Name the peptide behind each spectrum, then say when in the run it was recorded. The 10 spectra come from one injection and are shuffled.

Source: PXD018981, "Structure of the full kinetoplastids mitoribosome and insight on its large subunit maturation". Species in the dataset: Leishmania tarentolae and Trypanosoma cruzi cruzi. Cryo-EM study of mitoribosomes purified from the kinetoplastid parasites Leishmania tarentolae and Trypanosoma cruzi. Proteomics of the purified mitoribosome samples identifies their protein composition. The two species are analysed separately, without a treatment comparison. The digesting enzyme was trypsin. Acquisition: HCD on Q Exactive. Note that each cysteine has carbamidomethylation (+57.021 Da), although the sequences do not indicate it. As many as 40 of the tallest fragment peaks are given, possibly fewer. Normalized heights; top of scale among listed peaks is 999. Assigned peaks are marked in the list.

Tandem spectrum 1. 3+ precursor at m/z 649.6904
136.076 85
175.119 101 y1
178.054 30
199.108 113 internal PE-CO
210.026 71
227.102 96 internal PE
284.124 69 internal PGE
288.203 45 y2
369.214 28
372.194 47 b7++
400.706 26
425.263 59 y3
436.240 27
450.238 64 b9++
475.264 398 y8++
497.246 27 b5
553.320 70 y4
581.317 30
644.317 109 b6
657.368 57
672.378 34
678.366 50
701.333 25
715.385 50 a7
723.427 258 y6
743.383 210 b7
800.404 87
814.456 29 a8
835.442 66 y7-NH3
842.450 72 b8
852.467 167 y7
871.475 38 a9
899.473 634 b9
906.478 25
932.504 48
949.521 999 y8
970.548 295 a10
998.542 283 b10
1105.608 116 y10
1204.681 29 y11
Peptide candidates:
  GRPGEFVVGVPEGLQHLR 0.99
RT: 105.0 min

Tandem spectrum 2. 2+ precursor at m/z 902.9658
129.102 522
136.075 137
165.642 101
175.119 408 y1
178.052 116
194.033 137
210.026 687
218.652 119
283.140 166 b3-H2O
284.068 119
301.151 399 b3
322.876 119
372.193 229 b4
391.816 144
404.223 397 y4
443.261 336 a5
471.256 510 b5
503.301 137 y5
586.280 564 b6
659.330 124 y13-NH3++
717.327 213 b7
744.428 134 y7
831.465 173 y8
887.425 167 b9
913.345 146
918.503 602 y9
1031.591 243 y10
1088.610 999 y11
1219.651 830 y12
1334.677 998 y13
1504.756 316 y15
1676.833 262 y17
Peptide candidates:
  KGDAVDMGLSSQLVSAAR 0.99
RT: 98.9 min

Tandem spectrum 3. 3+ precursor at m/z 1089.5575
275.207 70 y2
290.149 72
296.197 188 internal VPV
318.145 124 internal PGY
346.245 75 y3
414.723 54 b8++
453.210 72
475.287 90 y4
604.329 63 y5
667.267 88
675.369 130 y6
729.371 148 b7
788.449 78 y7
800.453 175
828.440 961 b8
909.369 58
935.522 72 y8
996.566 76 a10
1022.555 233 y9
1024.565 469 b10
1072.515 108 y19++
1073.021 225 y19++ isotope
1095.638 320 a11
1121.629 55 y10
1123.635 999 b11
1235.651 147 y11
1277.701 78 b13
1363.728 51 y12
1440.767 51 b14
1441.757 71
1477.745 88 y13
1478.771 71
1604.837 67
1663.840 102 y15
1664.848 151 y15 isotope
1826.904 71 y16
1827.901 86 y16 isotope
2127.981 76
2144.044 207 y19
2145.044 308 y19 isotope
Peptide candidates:
  RIMEAAGVPVVPGYYGENQNVSFLAEEAKK 0.99
RT: 123.4 min

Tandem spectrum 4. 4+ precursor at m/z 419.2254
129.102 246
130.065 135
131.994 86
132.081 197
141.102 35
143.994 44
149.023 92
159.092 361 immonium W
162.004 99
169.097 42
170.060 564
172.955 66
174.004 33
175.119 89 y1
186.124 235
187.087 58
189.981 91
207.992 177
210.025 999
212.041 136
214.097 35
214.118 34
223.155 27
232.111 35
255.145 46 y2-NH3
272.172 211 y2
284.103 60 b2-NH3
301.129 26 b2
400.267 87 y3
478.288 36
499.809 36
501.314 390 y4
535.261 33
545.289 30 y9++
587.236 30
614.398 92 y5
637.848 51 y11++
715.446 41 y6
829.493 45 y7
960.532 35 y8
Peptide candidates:
  WNVGKEMNTLTKPR 0.99
RT: 83.4 min

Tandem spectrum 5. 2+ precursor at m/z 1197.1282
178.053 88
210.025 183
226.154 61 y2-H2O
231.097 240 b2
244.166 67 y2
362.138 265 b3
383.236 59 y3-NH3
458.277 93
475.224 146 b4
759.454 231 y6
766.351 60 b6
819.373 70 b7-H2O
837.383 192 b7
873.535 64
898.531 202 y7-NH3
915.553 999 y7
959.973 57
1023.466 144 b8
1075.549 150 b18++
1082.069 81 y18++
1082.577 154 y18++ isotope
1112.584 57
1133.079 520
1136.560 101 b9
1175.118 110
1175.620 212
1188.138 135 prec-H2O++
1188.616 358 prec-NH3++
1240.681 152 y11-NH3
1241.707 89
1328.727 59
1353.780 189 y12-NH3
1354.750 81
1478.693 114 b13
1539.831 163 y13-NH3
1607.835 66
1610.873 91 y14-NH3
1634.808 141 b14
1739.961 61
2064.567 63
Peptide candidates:
  TEMLYQAWLGGLDRPYVRPK 0.99
RT: 131.0 min

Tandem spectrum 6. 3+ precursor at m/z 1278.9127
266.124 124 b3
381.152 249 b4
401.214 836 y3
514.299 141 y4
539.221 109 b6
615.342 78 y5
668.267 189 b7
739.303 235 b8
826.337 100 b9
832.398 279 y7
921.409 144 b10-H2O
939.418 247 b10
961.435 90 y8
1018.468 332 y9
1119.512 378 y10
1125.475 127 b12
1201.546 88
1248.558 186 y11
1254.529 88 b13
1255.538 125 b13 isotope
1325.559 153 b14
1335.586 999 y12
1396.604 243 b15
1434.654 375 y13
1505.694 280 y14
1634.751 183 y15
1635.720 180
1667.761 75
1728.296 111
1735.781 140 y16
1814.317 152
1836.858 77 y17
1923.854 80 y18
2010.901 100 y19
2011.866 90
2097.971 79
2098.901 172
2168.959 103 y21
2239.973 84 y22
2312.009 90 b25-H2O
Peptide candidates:
  AHGDGTEASLGEEAAKAAASSSTTEAVSETGEGCTLPER 0.99
RT: 106.3 min

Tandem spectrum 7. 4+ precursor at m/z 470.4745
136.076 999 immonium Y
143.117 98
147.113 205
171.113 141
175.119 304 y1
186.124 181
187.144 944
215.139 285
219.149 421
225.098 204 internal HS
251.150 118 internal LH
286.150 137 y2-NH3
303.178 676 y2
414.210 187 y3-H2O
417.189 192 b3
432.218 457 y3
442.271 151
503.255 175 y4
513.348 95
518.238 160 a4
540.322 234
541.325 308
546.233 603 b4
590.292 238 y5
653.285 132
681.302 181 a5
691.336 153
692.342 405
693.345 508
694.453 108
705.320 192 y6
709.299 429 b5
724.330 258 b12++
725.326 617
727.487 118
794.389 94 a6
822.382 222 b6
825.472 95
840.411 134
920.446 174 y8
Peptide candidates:
  RMEEYLHSKDSAEQR 0.99
RT: 46.2 min

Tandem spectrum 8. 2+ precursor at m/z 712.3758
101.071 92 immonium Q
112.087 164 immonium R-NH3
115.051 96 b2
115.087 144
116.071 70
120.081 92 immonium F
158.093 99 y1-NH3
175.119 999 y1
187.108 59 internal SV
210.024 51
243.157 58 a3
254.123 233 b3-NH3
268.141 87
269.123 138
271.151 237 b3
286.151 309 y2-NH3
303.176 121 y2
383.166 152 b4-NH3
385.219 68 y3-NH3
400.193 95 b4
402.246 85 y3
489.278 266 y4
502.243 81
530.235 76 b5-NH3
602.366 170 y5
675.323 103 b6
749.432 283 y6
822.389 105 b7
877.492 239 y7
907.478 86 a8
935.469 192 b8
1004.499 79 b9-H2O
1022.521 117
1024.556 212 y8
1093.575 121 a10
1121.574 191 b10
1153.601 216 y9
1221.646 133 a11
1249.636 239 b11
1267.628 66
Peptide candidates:
  GGREFQFLSVQR 0.99
RT: 92.1 min

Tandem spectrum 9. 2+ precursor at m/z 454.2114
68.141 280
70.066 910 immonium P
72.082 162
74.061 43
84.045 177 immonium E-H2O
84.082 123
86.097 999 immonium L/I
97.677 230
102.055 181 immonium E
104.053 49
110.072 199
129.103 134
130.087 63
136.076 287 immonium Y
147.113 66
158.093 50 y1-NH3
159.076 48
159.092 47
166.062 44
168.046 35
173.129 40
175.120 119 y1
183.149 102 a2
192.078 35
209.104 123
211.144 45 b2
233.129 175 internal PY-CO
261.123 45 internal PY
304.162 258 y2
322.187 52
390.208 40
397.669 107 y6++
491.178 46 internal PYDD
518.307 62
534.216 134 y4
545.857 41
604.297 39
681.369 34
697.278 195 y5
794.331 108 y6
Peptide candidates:
  LPYDDER 0.98
RT: 47.1 min

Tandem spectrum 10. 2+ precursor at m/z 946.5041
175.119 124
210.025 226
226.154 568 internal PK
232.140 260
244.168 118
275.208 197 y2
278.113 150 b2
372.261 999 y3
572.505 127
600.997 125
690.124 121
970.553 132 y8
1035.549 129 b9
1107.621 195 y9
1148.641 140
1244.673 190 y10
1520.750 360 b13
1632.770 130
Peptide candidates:
  NYGLSLHHIIQEDPKK 0.99
RT: 78.8 min